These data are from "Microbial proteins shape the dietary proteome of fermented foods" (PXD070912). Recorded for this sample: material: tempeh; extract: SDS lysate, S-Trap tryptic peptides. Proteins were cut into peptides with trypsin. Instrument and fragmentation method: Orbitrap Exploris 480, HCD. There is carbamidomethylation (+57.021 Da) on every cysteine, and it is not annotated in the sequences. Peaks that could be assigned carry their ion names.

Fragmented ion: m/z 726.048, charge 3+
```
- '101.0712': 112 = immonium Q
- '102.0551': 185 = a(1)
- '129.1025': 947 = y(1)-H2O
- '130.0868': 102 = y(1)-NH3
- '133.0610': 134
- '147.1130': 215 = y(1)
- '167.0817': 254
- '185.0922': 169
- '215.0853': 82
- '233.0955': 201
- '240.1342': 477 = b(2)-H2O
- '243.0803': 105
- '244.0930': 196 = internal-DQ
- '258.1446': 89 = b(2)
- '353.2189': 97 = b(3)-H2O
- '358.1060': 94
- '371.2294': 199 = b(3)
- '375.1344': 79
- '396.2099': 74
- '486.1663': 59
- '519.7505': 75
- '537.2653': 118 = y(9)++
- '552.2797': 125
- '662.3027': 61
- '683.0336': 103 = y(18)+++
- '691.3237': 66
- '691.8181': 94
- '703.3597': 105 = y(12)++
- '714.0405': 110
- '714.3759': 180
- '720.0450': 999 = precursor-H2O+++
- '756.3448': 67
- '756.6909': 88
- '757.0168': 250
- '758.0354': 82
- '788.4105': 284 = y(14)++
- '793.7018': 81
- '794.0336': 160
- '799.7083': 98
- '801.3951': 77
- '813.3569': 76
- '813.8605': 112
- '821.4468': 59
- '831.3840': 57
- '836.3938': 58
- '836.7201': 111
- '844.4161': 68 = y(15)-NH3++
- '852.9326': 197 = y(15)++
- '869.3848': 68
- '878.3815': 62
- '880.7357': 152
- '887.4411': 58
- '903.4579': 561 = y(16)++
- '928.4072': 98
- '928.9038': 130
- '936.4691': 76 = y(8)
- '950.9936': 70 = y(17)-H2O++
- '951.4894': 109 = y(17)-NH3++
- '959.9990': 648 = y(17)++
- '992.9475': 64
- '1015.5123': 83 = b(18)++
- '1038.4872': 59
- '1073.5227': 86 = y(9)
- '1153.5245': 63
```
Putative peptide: EKLTEGLGFKHDQESTTKK
Match confidence: 99%
Other possibilities: none
PTMs: none; Chemical formula: C94H154N26O33; Theoretical neutral mass: 2175.1172 Da; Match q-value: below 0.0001; Observed mass: 2175.122 Da